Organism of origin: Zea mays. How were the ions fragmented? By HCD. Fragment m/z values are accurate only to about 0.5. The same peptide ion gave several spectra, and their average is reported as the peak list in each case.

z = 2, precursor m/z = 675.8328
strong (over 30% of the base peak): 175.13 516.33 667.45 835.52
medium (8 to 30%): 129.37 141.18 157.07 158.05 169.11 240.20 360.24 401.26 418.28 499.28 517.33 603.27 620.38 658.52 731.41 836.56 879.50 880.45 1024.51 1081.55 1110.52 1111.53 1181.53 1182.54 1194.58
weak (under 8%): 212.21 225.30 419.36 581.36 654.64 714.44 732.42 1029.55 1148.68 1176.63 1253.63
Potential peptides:
1. RLMDTNPNSFR: 0.99
PTMs: none | Calculated mass: 1349.6510 Da
Peak labels: 175.13 (y1 +R); 620.38 (y5); 835.52 (y7 +TN); 418.28 (y7(2+)); 1081.55 (y9 +MD); 1194.58 (y10 +L); 401.26 (b3 +RLM); 516.33 (b4 +D); 731.41 (b6 +TN); 1029.55 (b9 +PNS); 157.07 (y1-H2O); 603.27 (y5-NH3); 499.28 (b4-NH3); 714.44 (b6-NH3); 1148.68 (a10); 517.33 (b4+i); 732.42 (b6+i); 836.56 (y7+i)